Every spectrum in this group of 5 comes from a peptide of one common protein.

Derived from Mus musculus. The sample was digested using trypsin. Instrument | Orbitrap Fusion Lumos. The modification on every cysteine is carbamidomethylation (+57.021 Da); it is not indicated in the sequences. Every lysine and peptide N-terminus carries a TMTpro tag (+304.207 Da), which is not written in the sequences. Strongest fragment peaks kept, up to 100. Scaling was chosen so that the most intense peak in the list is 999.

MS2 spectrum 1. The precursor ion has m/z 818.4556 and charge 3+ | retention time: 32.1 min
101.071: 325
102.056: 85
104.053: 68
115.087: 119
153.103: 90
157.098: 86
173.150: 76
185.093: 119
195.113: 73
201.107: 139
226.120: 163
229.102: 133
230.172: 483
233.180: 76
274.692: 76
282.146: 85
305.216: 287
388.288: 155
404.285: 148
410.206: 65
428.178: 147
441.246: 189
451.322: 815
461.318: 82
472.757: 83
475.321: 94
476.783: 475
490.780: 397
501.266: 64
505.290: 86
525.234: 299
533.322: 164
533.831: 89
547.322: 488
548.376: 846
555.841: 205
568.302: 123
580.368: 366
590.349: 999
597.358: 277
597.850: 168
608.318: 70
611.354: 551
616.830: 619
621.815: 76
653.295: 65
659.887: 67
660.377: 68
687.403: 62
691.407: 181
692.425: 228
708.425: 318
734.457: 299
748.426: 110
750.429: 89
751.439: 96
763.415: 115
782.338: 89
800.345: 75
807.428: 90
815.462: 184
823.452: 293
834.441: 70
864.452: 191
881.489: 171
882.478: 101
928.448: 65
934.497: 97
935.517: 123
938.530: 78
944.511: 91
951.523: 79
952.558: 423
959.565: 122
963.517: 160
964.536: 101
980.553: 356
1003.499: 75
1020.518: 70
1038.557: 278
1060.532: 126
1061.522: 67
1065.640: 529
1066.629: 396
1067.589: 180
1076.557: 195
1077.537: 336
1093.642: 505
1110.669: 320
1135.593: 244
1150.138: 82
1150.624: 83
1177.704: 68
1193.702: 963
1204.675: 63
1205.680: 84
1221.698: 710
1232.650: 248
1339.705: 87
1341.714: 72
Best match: RFSEGVLQPPSQDQEK
Confidence: 90%
Peak annotations: 451.322 [y1] | 580.368 [y2] | 708.425 [y3] | 823.452 [y4] | 1135.593 [y7] | 568.302 [y7(2+)] | 1232.650 [y8] | 616.830 [y8(2+)] | 461.318 [b1] | 881.489 [b5] | 441.246 [b5(2+)] | 980.553 [b6] | 490.780 [b6(2+)] | 1093.642 [b7] | 547.322 [b7(2+)] | 1221.698 [b8] | 611.354 [b8(2+)] | 608.318 [y8-17(2+)] | 864.452 [b5-17] | 1204.675 [b8-17] | 952.558 [a6] | 1065.640 [a7] | 1193.702 [a8] | 282.146 [int PPS] | 410.206 [int QPPS] | 428.178 [int PSQD] | 525.234 [int PPSQD] | 653.295 [int PPSQDQ] | 101.071 [immonium Q] | 102.056 [immonium E] | 305.216 [tag ion] | 1205.680 [b8-17 13C]
Likely also present: VADPQEGESASPMVSDPK (3+, m/z 818.09): 475.321 [b2] | 548.376 [y2] | 590.349 [b3] | 687.403 [b4] | 815.462 [b5] | 944.511 [b6]

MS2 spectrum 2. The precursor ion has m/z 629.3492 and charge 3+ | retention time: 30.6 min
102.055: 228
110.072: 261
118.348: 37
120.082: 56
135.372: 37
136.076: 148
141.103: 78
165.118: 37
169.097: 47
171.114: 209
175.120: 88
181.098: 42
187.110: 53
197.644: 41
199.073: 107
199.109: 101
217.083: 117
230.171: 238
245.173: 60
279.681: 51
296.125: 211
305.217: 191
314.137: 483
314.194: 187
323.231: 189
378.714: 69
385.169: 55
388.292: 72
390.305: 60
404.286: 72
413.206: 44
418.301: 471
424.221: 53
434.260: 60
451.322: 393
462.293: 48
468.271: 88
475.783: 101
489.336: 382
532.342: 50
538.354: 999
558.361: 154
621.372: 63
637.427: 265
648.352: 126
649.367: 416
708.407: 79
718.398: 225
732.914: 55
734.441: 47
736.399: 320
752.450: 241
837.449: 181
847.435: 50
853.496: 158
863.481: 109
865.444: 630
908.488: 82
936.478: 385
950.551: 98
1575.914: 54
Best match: LACSEAPTDVSK
Confidence: 99%
Peak annotations: 451.322 [y1] | 538.354 [y2] | 637.427 [y3] | 752.450 [y4] | 853.496 [y5] | 950.551 [y6] | 475.783 [y6(2+)] | 418.301 [b1] | 489.336 [b2] | 649.367 [b3] | 736.399 [b4] | 865.444 [b5] | 936.478 [b6] | 734.441 [y4-18] | 718.398 [b4-18] | 847.435 [b5-18] | 390.305 [a1] | 621.372 [a3] | 708.407 [a4] | 837.449 [a5] | 908.488 [a6] | 141.103 [int AP-28] | 169.097 [int AP] | 171.114 [int PT-28] | 181.098 [int PT-18] | 187.110 [int VS] | 199.073 [int SE-18] | 199.109 [int PT] | 217.083 [int SE] | 296.125 [int PTD-18] | 314.137 [int PTD] | 413.206 [int PTDV] | 102.055 [immonium E] | 305.217 [tag ion]

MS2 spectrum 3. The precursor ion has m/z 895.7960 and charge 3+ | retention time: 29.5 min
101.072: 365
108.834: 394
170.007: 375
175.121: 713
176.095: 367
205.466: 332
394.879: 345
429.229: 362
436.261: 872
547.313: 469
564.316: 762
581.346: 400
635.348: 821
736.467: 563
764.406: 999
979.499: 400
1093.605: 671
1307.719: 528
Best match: MQAESQSPTNVDLEDKER
Confidence: 99%
Peak annotations: 175.121 [y1] | 736.467 [y3] | 1093.605 [y6] | 547.313 [y6(2+)] | 1307.719 [y8] | 436.261 [b1] | 564.316 [b2] | 635.348 [b3] | 764.406 [b4] | 979.499 [b6] | 101.072 [immonium Q]

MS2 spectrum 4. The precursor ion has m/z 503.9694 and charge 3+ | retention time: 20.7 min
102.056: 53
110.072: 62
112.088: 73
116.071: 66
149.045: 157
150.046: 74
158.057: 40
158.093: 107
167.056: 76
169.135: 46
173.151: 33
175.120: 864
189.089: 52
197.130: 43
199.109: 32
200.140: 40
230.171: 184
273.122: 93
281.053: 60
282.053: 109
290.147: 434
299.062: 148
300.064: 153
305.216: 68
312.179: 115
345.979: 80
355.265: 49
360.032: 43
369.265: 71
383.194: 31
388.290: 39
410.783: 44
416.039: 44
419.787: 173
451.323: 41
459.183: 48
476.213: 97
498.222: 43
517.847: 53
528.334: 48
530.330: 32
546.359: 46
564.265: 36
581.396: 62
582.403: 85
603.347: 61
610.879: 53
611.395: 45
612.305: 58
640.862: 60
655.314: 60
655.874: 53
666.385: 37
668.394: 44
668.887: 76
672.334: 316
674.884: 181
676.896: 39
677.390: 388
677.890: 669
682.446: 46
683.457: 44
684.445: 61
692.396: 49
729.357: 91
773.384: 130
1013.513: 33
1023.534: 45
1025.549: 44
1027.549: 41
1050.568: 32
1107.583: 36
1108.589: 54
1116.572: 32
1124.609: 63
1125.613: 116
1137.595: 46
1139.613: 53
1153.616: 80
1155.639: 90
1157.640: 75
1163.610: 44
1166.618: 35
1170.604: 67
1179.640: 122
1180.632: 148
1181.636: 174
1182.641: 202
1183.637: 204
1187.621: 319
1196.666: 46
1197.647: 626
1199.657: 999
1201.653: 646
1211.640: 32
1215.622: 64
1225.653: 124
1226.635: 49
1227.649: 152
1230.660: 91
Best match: KTPVGEDR
Confidence: 99%
Peak annotations: 175.120 [y1] | 290.147 [y2] | 476.213 [y4] | 672.334 [y6] | 773.384 [y7] | 369.265 [b1(2+)] | 419.787 [b2(2+)] | 517.847 [b4(2+)] | 546.359 [b5(2+)] | 610.879 [b6(2+)] | 668.394 [b7(2+)] | 158.093 [y1-17] | 273.122 [y2-17] | 459.183 [y4-17] | 655.314 [y6-17] | 410.783 [b2-18(2+)] | 383.194 [int PVGE] | 498.222 [int PVGED] | 102.056 [immonium E] | 112.088 [immonium R-17] | 305.216 [tag ion]

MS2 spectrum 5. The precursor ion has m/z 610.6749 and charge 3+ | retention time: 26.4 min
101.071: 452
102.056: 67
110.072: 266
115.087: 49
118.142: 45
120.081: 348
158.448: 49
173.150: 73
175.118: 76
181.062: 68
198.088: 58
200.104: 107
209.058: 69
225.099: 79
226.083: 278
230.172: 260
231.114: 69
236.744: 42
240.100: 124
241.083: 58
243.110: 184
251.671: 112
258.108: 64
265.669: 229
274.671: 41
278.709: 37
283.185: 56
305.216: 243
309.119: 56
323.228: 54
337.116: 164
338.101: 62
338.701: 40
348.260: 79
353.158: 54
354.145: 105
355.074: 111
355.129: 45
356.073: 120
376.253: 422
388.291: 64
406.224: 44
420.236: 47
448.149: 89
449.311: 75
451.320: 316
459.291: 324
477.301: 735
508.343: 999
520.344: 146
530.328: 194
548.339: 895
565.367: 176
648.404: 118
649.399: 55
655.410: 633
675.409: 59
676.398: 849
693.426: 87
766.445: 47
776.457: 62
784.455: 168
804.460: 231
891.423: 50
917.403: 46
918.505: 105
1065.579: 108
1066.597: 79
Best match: ATAQQNQEFGK
Confidence: 99%
Peak annotations: 451.320 [y1] | 508.343 [y2] | 655.410 [y3] | 784.455 [y4] | 376.253 [b1] | 477.301 [b2] | 548.339 [b3] | 676.398 [b4] | 804.460 [b5] | 918.505 [b6] | 766.445 [y4-18] | 459.291 [b2-18] | 530.328 [b3-18] | 348.260 [a1] | 520.344 [a3] | 648.404 [a4] | 776.457 [a5] | 200.104 [int AQ] | 240.100 [int QE-18] | 243.110 [int QN] | 258.108 [int QE] | 101.071 [immonium Q] | 102.056 [immonium E] | 120.081 [immonium F] | 305.216 [tag ion]

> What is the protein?
182 kDa tankyrase-1-binding protein (Tnks1bp1, P58871).